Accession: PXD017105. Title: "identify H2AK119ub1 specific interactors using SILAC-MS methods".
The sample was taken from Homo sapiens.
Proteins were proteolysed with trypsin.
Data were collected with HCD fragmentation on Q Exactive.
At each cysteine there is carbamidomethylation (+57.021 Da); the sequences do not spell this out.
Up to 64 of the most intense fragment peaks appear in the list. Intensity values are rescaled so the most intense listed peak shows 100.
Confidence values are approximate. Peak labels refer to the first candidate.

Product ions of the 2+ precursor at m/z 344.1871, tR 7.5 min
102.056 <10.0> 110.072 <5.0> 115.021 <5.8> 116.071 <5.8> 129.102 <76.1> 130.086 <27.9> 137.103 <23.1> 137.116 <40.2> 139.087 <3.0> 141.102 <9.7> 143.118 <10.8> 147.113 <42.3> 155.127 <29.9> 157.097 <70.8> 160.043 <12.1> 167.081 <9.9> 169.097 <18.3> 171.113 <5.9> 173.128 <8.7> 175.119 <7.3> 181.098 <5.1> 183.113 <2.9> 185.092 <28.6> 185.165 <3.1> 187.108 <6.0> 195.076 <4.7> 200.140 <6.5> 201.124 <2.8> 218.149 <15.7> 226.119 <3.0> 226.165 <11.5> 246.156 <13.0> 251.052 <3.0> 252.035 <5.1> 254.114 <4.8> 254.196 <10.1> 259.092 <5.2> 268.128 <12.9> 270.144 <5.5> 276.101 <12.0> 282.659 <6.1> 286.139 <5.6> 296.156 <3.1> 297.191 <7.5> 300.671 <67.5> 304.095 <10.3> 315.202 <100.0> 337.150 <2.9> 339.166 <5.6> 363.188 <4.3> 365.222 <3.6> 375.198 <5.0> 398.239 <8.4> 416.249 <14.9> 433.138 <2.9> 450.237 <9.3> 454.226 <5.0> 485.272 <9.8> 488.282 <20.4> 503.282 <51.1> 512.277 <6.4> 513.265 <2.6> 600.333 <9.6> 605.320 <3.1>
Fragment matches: 129.102: y1-H2O; 130.086: y1-NH3; 141.102: internal PA-CO; 147.113: y1; 157.097: a2; 167.081: b2-H2O; 169.097: internal PA; 185.092: b2; 200.140: y2-H2O; 201.124: y2-NH3; 218.149: y2; 254.114: b3-H2O; 268.128: internal PST-H2O; 270.144: internal TPA; 286.139: internal PST; 297.191: y3-H2O; 300.671: y6++; 315.202: y3; 398.239: y4-H2O; 416.249: y4; 454.226: internal PSTPA; 485.272: y5-H2O; 503.282: y5; 600.333: y6
Putative peptide: SPSTPAK (99%)
Elemental formula: C29H50N8O11; Explained intensity: 64%; From protein: Myb-binding protein 1A (MYBBP1A, Q9BQG0); Species: Homo sapiens; Measured neutral mass: 686.360 Da